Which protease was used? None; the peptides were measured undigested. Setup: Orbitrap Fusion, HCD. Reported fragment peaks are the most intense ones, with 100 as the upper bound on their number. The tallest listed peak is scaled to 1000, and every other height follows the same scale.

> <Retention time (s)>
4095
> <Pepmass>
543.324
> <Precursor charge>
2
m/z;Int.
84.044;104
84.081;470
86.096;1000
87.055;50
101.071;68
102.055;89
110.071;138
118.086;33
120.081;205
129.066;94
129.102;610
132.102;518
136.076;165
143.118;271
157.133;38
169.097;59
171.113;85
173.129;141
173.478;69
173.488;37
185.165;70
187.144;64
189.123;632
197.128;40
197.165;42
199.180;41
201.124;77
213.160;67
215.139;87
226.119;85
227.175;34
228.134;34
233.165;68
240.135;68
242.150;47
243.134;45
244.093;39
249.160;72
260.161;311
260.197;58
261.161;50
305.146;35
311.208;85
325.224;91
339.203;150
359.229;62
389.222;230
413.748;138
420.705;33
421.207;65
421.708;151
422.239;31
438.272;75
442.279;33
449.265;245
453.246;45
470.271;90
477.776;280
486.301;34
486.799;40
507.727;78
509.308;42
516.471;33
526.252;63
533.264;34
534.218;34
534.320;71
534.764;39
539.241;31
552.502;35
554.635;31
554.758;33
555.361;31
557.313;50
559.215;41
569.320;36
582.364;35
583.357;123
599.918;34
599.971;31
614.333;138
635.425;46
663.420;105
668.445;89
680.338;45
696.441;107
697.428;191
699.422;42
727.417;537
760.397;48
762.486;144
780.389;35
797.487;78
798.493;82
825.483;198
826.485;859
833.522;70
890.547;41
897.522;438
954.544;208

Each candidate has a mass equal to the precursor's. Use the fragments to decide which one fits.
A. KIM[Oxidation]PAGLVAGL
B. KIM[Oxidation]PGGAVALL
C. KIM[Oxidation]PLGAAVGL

Select A (KIM[Oxidation]PAGLVAGL). Tally of matched b and y ions: 15 for A, 5 for B and 10 for C.

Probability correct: 0.99
Fragment ions: 132.102 (y(1)), 189.123 (y(2)), 260.161 (y(3)), 359.229 (y(4)), 697.428 (y(8)), 389.222 (b(3)), 557.313 (b(5)), 614.333 (b(6)), 727.417 (b(7)), 826.485 (b(8)), 413.748 (b(8)^2), 897.522 (b(9)), 449.265 (b(9)^2), 954.544 (b(10)), 477.776 (b(10)^2), 171.113 (y(2)-H2O), 242.150 (y(3)-H2O), 325.224 (b(3)-CH4SO), 663.420 (b(7)-CH4SO), 762.486 (b(8)-CH4SO), 833.522 (b(9)-CH4SO), 890.547 (b(10)-CH4SO), 699.422 (a(7)), 798.493 (a(8)), 534.320 (p-H2O^2), 101.071 (internal AG-CO), 129.066 (internal AG), 169.097 (internal PA), 185.165 (internal LV-CO), 213.160 (internal LV), 226.119 (internal PAG), 228.134 (internal VAG), 339.203 (internal PAGL), 438.272 (internal PAGLV), 509.308 (internal PAGLVA), 84.081 (immonium K-NH3), 86.096 (immonium L/I)
Probably mixed in: RAIELLEKL (2+), giving 260.197 (y(2)), 470.271 (b(4)), 583.357 (b(5)), 696.441 (b(6)), 825.483 (b(7))